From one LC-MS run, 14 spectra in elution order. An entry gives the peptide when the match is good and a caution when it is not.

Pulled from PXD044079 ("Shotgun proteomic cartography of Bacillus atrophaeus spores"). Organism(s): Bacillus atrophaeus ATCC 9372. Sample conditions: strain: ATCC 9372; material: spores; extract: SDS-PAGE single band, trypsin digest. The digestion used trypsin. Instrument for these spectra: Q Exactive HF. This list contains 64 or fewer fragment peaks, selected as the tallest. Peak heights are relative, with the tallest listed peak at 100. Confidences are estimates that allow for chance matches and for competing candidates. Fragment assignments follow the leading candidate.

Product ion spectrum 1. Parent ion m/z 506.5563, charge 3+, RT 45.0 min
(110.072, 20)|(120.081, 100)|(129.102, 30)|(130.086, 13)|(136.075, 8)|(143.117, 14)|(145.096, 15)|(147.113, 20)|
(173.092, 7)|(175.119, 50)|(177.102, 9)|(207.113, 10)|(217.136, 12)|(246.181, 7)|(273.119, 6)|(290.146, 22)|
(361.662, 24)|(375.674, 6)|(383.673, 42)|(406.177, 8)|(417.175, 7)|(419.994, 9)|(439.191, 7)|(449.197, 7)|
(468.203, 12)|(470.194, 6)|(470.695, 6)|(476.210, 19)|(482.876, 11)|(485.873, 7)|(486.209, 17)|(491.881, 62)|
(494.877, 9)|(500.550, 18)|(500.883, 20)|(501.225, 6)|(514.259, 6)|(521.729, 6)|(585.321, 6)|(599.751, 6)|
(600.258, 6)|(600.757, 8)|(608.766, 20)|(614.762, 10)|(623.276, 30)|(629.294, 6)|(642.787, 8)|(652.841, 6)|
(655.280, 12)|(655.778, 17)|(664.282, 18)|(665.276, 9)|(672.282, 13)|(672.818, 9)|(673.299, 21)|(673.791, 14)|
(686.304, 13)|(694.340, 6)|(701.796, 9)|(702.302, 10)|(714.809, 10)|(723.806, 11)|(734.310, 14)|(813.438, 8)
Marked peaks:
| m/z | ion |
|---|---|
| 120.081 | imm F |
| 145.096 | a2 |
| 173.092 | b2 |
| 175.119 | y1 |
| 273.119 | y2-NH3 |
| 290.146 | y2 |
| 383.673 | b7++ |
| 439.191 | b8-H2O++ |
| 449.197 | y11+++ |
| 476.210 | y4 |
| 482.876 | y12+++ |
| 500.550 | parent-H2O+++ |
| 500.883 | parent-NH3+++ |
| 521.729 | b9++ |
| 614.762 | b11++ |
| 623.276 | y5 |
| 664.282 | y11-H2O++ |
| 672.282 | b12++ |
| 714.809 | y12-H2O++ |
| 723.806 | y12++ |
| 734.310 | y6-H2O |
Potential peptides:
1. ATEGLQKEFGEDR + a calcium ion in place of two protons (+37.947 Da) (site open) (90%)
Source protein: Pyruvate dehydrogenase (E1 subunit beta) (BATR1942_05065, A0ABN3ZBK5)

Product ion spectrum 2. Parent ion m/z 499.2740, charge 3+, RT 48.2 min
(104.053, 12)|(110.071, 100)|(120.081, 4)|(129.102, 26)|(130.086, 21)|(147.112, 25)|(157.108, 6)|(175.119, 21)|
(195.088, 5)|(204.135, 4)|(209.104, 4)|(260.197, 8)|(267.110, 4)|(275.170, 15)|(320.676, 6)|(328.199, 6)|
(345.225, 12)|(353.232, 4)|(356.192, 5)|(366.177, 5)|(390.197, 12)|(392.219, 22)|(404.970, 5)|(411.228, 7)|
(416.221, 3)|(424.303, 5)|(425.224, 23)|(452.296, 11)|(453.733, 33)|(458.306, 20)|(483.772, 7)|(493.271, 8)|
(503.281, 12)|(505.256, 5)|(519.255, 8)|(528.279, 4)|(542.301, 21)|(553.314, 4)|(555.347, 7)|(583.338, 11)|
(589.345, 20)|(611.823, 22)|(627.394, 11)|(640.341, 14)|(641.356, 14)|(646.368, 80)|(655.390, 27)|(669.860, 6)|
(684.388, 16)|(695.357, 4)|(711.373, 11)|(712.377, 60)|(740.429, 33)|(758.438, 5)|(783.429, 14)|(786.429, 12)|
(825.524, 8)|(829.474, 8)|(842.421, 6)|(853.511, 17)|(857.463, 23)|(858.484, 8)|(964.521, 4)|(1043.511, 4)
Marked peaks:
| m/z | ion |
|---|---|
| 104.053 | imm M |
| 110.071 | imm H |
| 157.108 | y1-H2O |
| 175.119 | y1 |
| 195.088 | internal HG |
| 267.110 | internal EH |
| 328.199 | y3-NH3 |
| 345.225 | y3 |
| 353.232 | b3 |
| 392.219 | y7++ |
| 416.221 | b7-H2O++ |
| 424.303 | a4 |
| 425.224 | b7++ |
| 452.296 | b4 |
| 453.733 | b8++ |
| 458.306 | y4 |
| 493.271 | parent-NH3+++ |
| 519.255 | b9++ |
| 555.347 | a5 |
| 583.338 | b5 |
| 589.345 | y5 |
| 646.368 | y6 |
| 669.860 | y12++ |
| 684.388 | a6 |
| 695.357 | b6-NH3 |
| 712.377 | b6 |
| 783.429 | y7 |
| 1043.511 | y9 |
Potential peptides:
1. RPVVMEHGMIAVR selected as M+1 (99%)
Modifications: none; Chemical formula: C64H111N21O16S2; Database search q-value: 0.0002; Source protein: Dihydrolipoamide acetyltransferase component of pyruvate dehydrogenase complex (BATR1942_10320, A0ABM5LYI3)

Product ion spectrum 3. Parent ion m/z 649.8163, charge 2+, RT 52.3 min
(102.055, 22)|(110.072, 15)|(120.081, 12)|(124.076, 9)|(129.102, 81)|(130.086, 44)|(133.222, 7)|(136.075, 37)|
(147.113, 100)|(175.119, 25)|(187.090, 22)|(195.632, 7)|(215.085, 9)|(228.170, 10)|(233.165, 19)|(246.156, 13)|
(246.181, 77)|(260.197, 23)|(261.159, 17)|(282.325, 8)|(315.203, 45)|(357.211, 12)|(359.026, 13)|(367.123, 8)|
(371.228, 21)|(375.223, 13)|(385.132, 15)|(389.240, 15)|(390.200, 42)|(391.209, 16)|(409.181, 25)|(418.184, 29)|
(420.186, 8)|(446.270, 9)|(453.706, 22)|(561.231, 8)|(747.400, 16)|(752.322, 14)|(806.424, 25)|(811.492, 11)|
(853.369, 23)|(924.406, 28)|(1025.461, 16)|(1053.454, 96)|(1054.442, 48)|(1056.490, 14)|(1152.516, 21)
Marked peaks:
| m/z | ion |
|---|---|
| 102.055 | imm E |
| 129.102 | y1-H2O |
| 130.086 | y1-NH3 |
| 136.075 | imm Y |
| 147.113 | y1 |
| 228.170 | y2-H2O |
| 246.181 | y2 |
| 357.211 | y3-H2O |
| 375.223 | y3 |
| 446.270 | y4 |
| 752.322 | b7 |
| 806.424 | y8 |
| 853.369 | b8 |
| 924.406 | b9 |
| 1025.461 | a10 |
| 1053.454 | b10 |
| 1152.516 | b11 |
Potential peptides:
1. M(+15.99)LS(-18.01)YGTTTAEVK (80%)

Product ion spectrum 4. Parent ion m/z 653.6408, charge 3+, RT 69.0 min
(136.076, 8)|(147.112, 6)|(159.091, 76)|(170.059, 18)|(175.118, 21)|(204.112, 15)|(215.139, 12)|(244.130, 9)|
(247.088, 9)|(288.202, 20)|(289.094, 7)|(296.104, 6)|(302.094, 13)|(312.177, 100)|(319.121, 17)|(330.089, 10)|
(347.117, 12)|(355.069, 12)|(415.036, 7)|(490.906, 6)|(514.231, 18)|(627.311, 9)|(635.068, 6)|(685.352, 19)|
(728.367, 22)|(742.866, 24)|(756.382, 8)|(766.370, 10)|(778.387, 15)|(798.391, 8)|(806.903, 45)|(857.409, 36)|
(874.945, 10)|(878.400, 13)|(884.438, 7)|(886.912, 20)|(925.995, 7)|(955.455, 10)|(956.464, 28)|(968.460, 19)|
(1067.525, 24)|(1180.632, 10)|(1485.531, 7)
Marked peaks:
| m/z | ion |
|---|---|
| 159.091 | imm W |
| 175.118 | y1 |
| 215.139 | internal TL |
| 244.130 | internal DK |
| 289.094 | internal C(+57.02)GA |
| 312.177 | y2 |
| 319.121 | a2 |
| 347.117 | b2 |
| 514.231 | y4 |
| 627.311 | y5 |
| 685.352 | y12++ |
| 728.367 | y6 |
| 742.866 | y13++ |
| 778.387 | y14++ |
| 798.391 | y15-NH3++ |
| 806.903 | y15++ |
| 857.409 | y7 |
| 878.400 | y16-NH3++ |
| 886.912 | y16++ |
| 956.464 | y8 |
Potential peptides:
1. WC(+57.02)GAN(+0.98)GIDKVETLSDHR (99%)
Modifications: carbamidomethylation on C2 and deamidation on N5; Chemical formula: C82H127N25O29S; Mass error: +2.7 ppm; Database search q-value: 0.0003; Source protein: Thiol peroxidase (tpx, A0ABM5M002)

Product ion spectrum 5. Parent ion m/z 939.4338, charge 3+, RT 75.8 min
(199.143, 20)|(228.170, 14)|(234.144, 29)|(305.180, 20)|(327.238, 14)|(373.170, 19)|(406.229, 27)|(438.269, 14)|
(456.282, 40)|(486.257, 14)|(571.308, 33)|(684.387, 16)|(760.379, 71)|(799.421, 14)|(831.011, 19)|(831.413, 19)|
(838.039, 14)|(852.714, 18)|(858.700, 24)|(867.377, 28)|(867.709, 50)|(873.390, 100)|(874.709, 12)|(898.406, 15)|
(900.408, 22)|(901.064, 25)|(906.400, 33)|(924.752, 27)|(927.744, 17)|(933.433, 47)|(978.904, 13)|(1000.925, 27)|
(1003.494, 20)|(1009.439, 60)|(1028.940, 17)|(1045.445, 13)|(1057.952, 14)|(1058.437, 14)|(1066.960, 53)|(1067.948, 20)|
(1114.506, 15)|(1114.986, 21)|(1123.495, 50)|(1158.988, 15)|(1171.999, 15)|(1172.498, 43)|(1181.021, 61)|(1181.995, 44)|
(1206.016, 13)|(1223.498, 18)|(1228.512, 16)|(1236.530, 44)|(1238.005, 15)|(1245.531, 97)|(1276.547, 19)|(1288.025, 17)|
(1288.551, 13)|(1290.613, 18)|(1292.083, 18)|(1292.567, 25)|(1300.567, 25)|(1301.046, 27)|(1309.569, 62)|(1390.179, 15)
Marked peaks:
| m/z | ion |
|---|---|
| 199.143 | b2 |
| 228.170 | internal VK |
| 234.144 | y2 |
| 305.180 | y3 |
| 327.238 | b3 |
| 373.170 | internal KED |
| 406.229 | y4 |
| 438.269 | b4-H2O |
| 456.282 | b4 |
| 486.257 | internal KEDI |
| 571.308 | b5 |
| 684.387 | b6 |
| 760.379 | y7 |
| 799.421 | b7 |
| 831.413 | y8 |
| 873.390 | y25+++ |
| 898.406 | b17-H2O++ |
| 933.433 | parent-H2O+++ |
| 1000.925 | y20-NH3++ |
| 1003.494 | y10 |
| 1009.439 | y20++ |
| 1028.940 | b20++ |
| 1057.952 | y21-H2O++ |
| 1058.437 | y21-NH3++ |
| 1066.960 | y21++ |
| 1114.506 | y22-H2O++ |
| 1114.986 | y22-NH3++ |
| 1123.495 | y22++ |
| 1171.999 | y23-H2O++ |
| 1172.498 | y23-NH3++ |
| 1181.021 | y23++ |
| 1206.016 | b23++ |
| 1236.530 | y24-H2O++ |
| 1245.531 | y24++ |
| 1292.083 | b25++ |
| 1300.567 | y25-H2O++ |
| 1301.046 | y25-NH3++ |
| 1309.569 | y25++ |
Potential peptides:
1. VVKEDIDSFVNGGASQETAAPQETASK + a calcium ion in place of two protons (+37.947 Da) (site open) (40%)

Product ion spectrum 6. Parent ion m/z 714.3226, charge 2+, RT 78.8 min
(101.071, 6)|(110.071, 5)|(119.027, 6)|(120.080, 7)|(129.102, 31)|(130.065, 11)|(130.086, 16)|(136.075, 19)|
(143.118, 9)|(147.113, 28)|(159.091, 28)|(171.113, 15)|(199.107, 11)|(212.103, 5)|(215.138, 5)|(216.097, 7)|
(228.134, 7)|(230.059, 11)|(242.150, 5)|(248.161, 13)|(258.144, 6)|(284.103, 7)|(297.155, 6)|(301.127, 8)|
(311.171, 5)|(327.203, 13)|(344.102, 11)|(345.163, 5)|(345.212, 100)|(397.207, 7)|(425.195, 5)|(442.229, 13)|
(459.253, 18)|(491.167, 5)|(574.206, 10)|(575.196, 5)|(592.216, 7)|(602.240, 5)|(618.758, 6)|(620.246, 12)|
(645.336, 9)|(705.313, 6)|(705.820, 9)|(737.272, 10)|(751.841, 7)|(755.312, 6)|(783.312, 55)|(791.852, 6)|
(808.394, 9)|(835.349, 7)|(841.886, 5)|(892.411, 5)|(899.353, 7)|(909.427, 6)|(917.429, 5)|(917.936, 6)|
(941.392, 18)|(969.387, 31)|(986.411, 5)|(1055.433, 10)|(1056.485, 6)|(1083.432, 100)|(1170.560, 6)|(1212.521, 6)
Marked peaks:
| m/z | ion |
|---|---|
| 101.071 | imm Q |
| 120.080 | imm F |
| 129.102 | y1-H2O |
| 130.086 | y1-NH3 |
| 136.075 | imm Y |
| 147.113 | y1 |
| 159.091 | imm W |
| 171.113 | internal PT-CO |
| 199.107 | internal PT |
| 212.103 | b2-CH4SO |
| 248.161 | y2 |
| 301.127 | internal WN |
| 327.203 | y3-H2O |
| 345.212 | y3 |
| 442.229 | y4-NH3 |
| 459.253 | y4 |
| 602.240 | b5-H2O |
| 620.246 | b5 |
| 645.336 | y5 |
| 705.313 | parent-H2O++ |
| 705.820 | parent-NH3++ |
| 755.312 | a6 |
| 783.312 | b6 |
| 808.394 | y6 |
| 941.392 | a7 |
| 969.387 | b7 |
| 1055.433 | a8 |
| 1083.432 | b8 |
Potential peptides:
1. M(+15.99)QNFT(-18.01)YWNPTK (65%)

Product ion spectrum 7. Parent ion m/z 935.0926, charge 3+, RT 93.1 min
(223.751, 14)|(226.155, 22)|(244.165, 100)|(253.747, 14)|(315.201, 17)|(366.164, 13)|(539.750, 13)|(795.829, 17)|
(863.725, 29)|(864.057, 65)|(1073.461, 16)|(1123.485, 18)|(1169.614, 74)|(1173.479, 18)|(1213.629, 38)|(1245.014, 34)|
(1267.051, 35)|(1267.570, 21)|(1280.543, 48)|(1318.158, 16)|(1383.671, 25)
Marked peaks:
| m/z | ion |
|---|---|
| 226.155 | y2-H2O |
| 244.165 | y2 |
| 315.201 | y3 |
| 795.829 | b14++ |
| 1123.485 | b21++ |
| 1213.629 | y12 |
| 1280.543 | b24++ |
Potential peptides:
1. VDIGEGQNPHVNYEPSIMGGLNEAPK and a calcium ion in place of two protons (+37.947 Da), position not fixed by the fragments (40%)

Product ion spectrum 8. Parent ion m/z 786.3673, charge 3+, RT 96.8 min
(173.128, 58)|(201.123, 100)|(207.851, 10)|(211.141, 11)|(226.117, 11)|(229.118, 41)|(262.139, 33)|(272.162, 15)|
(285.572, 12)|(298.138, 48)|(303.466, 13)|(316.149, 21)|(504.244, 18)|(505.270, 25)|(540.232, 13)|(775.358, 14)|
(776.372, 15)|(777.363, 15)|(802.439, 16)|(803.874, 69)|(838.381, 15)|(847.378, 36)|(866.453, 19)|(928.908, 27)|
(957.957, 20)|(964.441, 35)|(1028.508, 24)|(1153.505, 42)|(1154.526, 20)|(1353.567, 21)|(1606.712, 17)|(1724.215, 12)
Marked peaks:
| m/z | ion |
|---|---|
| 201.123 | a2 |
| 229.118 | b2 |
| 262.139 | y2 |
| 272.162 | internal SLA |
| 298.138 | b3-H2O |
| 316.149 | b3 |
| 540.232 | y4 |
| 803.874 | y14++ |
| 838.381 | y15-H2O++ |
| 847.378 | y15++ |
| 928.908 | y16++ |
| 964.441 | y17++ |
| 1153.505 | y9 |
| 1606.712 | y14 |
Potential peptides:
1. DLSLAYSPGVAEPC(+57.02)KDIYDDK selected as M+1 (90%)
Modifications: carbamidomethylation on C14; Chemical formula: C103H158N24O37S; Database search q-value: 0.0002; Source protein: NADP-dependent malic enzyme (Conversion of malate into pyruvate) (BATR1942_12395, A0ABN3ZC88)

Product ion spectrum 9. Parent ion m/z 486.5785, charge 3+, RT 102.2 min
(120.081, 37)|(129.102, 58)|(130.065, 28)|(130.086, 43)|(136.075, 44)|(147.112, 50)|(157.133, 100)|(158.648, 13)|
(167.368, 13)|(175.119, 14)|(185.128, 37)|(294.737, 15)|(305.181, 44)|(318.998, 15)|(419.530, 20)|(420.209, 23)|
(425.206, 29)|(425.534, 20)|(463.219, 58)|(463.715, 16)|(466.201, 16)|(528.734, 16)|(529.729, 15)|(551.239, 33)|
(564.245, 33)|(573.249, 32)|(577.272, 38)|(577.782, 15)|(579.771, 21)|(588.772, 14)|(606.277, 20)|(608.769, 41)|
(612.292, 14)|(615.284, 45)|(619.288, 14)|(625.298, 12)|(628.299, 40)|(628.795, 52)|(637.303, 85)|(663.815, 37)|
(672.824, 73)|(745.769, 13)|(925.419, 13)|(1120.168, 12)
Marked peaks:
| m/z | ion |
|---|---|
| 129.102 | y1-H2O |
| 130.086 | y1-NH3 |
| 136.075 | imm Y |
| 147.112 | y1 |
| 157.133 | a2 |
| 185.128 | b2 |
| 305.181 | y3 |
| 420.209 | y4 |
| 425.206 | y11+++ |
| 529.729 | y9-NH3++ |
| 579.771 | y10-H2O++ |
| 588.772 | y10++ |
| 628.299 | y11-H2O++ |
| 628.795 | y11-NH3++ |
| 637.303 | y11++ |
| 663.815 | y12-H2O++ |
| 672.824 | y12++ |
| 925.419 | b8 |
Potential peptides:
1. IAPTIYLDIDSAK with a calcium ion in place of two protons (+37.947 Da); the site is not settled (90%)
Source protein: Iron-siderophore ABC transporter (Binding lipoprotein) (BATR1942_20615, A0ABM5M4E2)

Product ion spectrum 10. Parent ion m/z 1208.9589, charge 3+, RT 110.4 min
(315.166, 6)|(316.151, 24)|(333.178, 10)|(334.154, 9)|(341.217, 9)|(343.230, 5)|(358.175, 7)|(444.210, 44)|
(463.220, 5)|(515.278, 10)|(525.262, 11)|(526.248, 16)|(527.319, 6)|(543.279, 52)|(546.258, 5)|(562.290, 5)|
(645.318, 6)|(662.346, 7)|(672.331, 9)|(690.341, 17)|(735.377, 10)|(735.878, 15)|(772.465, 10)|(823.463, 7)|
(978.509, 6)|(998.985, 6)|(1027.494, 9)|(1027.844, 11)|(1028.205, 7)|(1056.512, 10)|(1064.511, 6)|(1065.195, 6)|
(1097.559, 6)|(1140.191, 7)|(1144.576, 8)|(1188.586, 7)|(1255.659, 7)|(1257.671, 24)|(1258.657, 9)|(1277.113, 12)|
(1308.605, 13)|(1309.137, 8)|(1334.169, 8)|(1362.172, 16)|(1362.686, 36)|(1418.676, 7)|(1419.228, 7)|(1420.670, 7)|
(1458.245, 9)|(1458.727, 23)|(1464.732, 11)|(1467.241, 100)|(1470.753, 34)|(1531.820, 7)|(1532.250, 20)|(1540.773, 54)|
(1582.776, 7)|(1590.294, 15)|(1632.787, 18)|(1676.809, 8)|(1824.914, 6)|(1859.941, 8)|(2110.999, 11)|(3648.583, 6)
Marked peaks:
| m/z | ion |
|---|---|
| 315.166 | internal GKE |
| 316.151 | b3 |
| 341.217 | internal LQV |
| 444.210 | b4 |
| 515.278 | a5 |
| 525.262 | b5-H2O |
| 526.248 | b5-NH3 |
| 543.279 | b5 |
| 662.346 | a6 |
| 672.331 | b6-H2O |
| 690.341 | b6 |
| 735.377 | y13++ |
| 735.878 | y13++ isotope |
| 772.465 | y7 |
| 998.985 | y17++ |
| 1027.494 | y18++ |
| 1144.576 | y10 |
| 1257.671 | y11 |
| 1277.113 | y24++ |
| 1362.172 | y26++ |
| 1458.245 | y28-H2O++ |
| 1458.727 | y28-NH3++ |
| 1467.241 | y28++ |
| 1532.250 | y29-NH3++ |
| 1540.773 | y29++ |
| 1590.294 | y30++ |
| 1632.787 | y14 |
| 1859.941 | y16 |
| 2110.999 | y19 |
Potential peptides:
1. SDLQVFPIGLGTNAVGGHNLYPDLNEEAGKELVR selected as M+2 (90%)
Modifications: none; Chemical formula: C160H252N44O52; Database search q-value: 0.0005; Source protein: IolS (BATR1942_17900, A0ABM5M2W5)

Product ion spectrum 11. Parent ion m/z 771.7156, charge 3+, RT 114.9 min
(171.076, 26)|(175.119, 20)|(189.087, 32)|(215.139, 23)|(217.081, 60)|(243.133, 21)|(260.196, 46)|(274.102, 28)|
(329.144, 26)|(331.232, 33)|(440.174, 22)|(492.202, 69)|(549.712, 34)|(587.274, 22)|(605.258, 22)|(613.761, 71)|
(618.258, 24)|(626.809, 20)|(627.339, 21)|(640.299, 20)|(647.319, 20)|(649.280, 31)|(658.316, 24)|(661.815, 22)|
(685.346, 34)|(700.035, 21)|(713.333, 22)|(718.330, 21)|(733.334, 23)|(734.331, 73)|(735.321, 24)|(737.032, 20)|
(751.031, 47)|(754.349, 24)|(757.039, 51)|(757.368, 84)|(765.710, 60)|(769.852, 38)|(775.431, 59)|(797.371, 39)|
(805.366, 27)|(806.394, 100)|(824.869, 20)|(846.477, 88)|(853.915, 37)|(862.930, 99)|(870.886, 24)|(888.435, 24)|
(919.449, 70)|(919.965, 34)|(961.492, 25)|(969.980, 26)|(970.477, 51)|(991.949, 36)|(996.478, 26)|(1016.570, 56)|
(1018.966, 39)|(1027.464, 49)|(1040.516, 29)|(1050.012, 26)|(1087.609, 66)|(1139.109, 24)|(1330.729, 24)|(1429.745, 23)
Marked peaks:
| m/z | ion |
|---|---|
| 189.087 | a2 |
| 215.139 | internal TI |
| 217.081 | b2 |
| 243.133 | internal LE |
| 260.196 | y2 |
| 274.102 | b3 |
| 331.232 | y3 |
| 613.761 | b12++ |
| 649.280 | b13++ |
| 734.331 | b15++ |
| 765.710 | parent-H2O+++ |
| 769.852 | b16++ |
| 775.431 | y7 |
| 797.371 | y16-H2O++ |
| 805.366 | b17++ |
| 806.394 | y16++ |
| 846.477 | y8 |
| 853.915 | y17-H2O++ |
| 862.930 | y17++ |
| 870.886 | b18++ |
| 961.492 | y19-NH3++ |
| 969.980 | y19++ |
| 970.477 | y19++ isotope |
| 991.949 | b20++ |
| 1016.570 | y10 |
| 1018.966 | b21-NH3++ |
| 1027.464 | b21++ |
| 1040.516 | y21-NH3++ |
| 1087.609 | y11 |
| 1330.729 | y13 |
Potential peptides:
1. TDGTTILGADDKAGLAAMLEAIK and a calcium ion in place of two protons (+37.947 Da), position not fixed by the fragments (90%)
Source protein: Deacylase (BATR1942_10265, A0ABM5LYL4)

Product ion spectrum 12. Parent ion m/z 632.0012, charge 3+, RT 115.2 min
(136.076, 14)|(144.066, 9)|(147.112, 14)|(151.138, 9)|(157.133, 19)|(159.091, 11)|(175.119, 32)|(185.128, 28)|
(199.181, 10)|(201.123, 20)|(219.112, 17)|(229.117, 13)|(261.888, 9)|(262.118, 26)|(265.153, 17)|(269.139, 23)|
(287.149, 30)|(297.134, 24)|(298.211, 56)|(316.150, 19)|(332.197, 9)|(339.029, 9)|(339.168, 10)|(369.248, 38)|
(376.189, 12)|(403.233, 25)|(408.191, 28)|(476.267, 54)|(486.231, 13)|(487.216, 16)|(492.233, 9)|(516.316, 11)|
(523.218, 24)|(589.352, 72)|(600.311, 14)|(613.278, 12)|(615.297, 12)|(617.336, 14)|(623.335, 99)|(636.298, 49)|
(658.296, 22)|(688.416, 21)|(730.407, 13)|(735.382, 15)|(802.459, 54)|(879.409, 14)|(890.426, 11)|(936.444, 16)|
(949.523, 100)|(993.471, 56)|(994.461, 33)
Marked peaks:
| m/z | ion |
|---|---|
| 147.112 | y1 |
| 262.118 | y4++ |
| 298.211 | internal LLA |
| 339.168 | b3-H2O |
| 376.189 | internal IDF |
| 408.191 | y3 |
| 486.231 | b4-H2O |
| 487.216 | b4-NH3 |
| 523.218 | y4 |
| 600.311 | b5-NH3 |
| 617.336 | b5 |
| 636.298 | y5 |
| 730.407 | b6 |
| 735.382 | y6 |
| 879.409 | y8 |
| 936.444 | y9 |
| 993.471 | y10 |
Potential peptides:
1. QIDFLLAVGGGSVIDC(+57.02)TK selected as M+1 (99%)
Modifications: carbamidomethylation on C16; Chemical formula: C83H137N21O27S; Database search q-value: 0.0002; Source protein: YugK (BATR1942_13525, A0ABM5M0D3)

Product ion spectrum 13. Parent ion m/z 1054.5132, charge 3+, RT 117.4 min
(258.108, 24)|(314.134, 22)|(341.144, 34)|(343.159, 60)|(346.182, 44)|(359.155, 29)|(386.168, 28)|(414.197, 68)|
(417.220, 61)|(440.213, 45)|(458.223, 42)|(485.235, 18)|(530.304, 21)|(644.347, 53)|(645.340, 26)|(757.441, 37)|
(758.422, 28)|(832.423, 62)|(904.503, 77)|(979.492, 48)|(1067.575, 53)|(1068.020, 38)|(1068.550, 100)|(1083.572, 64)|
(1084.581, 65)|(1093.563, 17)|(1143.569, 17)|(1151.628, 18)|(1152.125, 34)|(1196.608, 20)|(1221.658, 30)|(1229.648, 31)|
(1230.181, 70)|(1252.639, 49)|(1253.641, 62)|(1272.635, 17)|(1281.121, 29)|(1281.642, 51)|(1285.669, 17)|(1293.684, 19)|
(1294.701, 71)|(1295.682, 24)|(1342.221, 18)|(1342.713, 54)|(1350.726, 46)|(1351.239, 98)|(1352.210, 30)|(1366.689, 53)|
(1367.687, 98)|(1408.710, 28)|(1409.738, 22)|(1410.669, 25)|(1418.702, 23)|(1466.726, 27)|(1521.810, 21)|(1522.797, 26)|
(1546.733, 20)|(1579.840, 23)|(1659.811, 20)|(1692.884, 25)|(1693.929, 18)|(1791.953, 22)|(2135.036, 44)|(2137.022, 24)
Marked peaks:
| m/z | ion |
|---|---|
| 343.159 | b3 |
| 414.197 | b4 |
| 485.235 | b5 |
| 832.423 | y7 |
| 979.492 | y8 |
| 1068.020 | y17++ |
| 1272.635 | y21-NH3++ |
| 1281.121 | y21++ |
| 1418.702 | y11 |
| 1546.733 | y12 |
| 2135.036 | y17 |
Potential peptides:
1. DVQAADPDTLPNTYLQYYLFPDDMVKK selected as M+1 (90%)
Modifications: none; Chemical formula: C144H214N32O46S; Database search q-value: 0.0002; Source protein: 6-phospho-alpha-glucosidase (BATR1942_01695, A0ABN3Z6S0)

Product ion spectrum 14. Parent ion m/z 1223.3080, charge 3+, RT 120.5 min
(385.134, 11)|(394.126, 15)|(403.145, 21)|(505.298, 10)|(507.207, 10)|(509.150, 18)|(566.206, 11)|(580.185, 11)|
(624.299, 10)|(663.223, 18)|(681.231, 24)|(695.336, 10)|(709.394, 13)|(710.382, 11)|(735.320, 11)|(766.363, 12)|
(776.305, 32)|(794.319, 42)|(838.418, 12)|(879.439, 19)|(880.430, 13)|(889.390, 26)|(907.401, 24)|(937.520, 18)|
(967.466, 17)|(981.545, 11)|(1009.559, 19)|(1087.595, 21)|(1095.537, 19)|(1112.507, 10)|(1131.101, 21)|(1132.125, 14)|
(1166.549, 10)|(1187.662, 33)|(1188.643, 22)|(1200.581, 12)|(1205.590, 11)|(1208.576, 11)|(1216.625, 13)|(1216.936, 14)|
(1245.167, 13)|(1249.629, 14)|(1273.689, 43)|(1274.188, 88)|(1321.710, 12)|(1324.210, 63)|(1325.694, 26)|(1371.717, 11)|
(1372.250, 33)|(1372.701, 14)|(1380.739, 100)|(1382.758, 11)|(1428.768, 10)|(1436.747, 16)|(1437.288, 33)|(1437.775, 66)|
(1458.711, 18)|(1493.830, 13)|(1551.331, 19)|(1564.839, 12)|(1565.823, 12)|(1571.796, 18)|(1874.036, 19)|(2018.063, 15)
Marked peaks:
| m/z | ion |
|---|---|
| 385.134 | b4-H2O |
| 403.145 | b4 |
| 505.298 | y5 |
| 507.207 | internal DYDL |
| 509.150 | internal DDYD |
| 566.206 | b5 |
| 663.223 | b6-H2O |
| 681.231 | b6 |
| 709.394 | y7 |
| 710.382 | y13-NH3++ |
| 776.305 | b7-H2O |
| 794.319 | b7 |
| 838.418 | y8 |
| 889.390 | b8-H2O |
| 907.401 | b8 |
| 937.520 | y17++ |
| 967.466 | y9 |
| 1009.559 | y19++ |
| 1087.595 | y21++ |
| 1131.101 | y22++ |
| 1187.662 | y23++ |
| 1216.936 | parent-H2O+++ |
| 1245.167 | y24++ |
| 1273.689 | y25++ |
| 1274.188 | y25++ isotope |
| 1321.710 | y12 |
| 1324.210 | y26++ |
| 1371.717 | y27-H2O++ |
| 1372.250 | y27-NH3++ |
| 1380.739 | y27++ |
| 1428.768 | y28-NH3++ |
| 1436.747 | y13 |
| 1437.288 | y28++ |
| 1493.830 | y29++ |
| 1551.331 | y30++ |
| 1564.839 | y14 |
| 1874.036 | y17 |
| 2018.063 | y19 |
Potential peptides:
1. TADDYDLILTGDLSGVGSPIVKDLLKEEGFSLGTK selected as M+1 (99%)
Modifications: none; Chemical formula: C163H264N38O57; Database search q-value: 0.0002; Source protein: Stage V sporulation protein AD (BATR1942_09985, A0ABM5LYG5)